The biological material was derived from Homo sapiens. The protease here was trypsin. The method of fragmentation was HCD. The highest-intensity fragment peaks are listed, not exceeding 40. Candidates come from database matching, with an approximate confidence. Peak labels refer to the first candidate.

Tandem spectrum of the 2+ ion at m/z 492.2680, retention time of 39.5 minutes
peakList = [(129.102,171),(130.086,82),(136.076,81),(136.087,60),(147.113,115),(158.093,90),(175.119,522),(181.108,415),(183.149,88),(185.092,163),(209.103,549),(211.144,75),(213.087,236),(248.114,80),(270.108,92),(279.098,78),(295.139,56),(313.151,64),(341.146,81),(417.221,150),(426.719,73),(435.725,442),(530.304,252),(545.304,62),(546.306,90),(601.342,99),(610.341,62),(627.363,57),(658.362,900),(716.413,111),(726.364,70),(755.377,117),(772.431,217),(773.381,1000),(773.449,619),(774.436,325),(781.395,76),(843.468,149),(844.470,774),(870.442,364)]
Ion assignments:
175.119,y1
417.221,y3
530.304,y4
601.342,y5
658.362,y6
870.442,y8
435.725,y8(2+)
211.144,b2
158.093,y1-NH3
183.149,a2
185.092,internal PN[Deamidated]-CO
213.087,internal PN[Deamidated]
270.108,internal PN[Deamidated]G
341.146,internal PN[Deamidated]GA
Possible peptides:
  LPN[Deamidated]GALQNR - 99%
Formula: C41H70N14O14; Calculated mass: 982.5196 Da; Precursor error: +1.9 ppm; Explained intensity: 39%; Cleavages seen: 7 of 8; Source protein: Calmodulin-regulated spectrin-associated protein 2 (CAMSAP2, Q08AD1); Protein positions: 530-538; Taxon: Homo sapiens; Neutral mass: 982.521 Da; Order not fixed by the main ion series: Q7-N8